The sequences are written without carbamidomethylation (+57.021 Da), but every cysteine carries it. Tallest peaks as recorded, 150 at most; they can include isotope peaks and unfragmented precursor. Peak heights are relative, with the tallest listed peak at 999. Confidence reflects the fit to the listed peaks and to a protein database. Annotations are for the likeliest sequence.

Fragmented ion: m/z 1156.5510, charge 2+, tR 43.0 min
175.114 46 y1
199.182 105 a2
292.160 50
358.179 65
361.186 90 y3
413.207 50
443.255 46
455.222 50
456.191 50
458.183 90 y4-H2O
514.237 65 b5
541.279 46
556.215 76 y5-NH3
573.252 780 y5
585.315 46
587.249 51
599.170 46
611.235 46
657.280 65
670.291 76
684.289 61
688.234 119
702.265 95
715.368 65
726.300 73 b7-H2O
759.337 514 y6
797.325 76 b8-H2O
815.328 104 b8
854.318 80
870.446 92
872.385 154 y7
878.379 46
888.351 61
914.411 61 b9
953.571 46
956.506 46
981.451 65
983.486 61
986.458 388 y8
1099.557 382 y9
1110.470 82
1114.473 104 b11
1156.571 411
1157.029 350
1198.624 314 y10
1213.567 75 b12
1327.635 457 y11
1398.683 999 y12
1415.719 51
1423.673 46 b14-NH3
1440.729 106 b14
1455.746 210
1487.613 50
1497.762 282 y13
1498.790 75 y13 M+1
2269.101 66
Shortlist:
- LIDDGDDAVAEVLNLWPDADR: firm, 99%
Elemental formula: C100H154N26O37 | Calculated monoisotopic mass: 2311.0968 Da | Mass error: -4.1 ppm | Matched intensity: 67% | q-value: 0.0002 | Protein match: Dual-action ribosomal maturation protein DarP (darP, A6THE7) | Location: 125-145 | Organism: Klebsiella pneumoniae | Stretches of unproven order: L1-G5, D6-A8, P17-D18, A19-D20

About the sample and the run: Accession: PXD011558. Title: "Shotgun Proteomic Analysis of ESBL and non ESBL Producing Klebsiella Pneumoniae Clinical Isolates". This sample is of Klebsiella pneumoniae subsp. pneumoniae KP5-1 origin. Cleavage enzyme: trypsin. Spectra were acquired on TripleTOF 5600.